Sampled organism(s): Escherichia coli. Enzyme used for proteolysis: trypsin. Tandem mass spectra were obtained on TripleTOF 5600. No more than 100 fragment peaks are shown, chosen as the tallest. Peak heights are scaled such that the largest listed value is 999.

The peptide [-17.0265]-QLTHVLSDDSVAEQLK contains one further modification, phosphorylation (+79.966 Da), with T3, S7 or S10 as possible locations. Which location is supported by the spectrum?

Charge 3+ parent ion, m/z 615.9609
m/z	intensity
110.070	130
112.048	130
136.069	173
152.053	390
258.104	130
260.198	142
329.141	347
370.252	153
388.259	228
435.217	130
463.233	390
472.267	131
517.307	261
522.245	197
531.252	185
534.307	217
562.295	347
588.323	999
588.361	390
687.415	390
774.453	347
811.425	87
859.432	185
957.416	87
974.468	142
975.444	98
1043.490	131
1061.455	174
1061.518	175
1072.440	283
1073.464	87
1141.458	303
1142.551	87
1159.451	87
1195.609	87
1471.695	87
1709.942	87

Ion(s) y7 at 774.453, b8 at 957.416 and b9 at 1072.440: match for S7, no match for S10. The ions b4 at 463.233 and b5 at 562.295 fit S7 and not T3. The modification is located at S7, i.e. [-17.0265]-QLTHVLS[+79.9663]DDSVAEQLK.

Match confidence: 0.99
Annotated peaks: immonium H (110.070) | y2 (260.198) | y3 (388.259) | b4 (463.233) | y4 (517.307) | b10-98^2 (531.252) | a5 (534.307) | b5 (562.295) | y6 (687.415) | y7 (774.453) | b8-98 (859.432) | b8 (957.416) | b9-98 (974.468) | b9 (1072.440) | b10-18 (1141.458)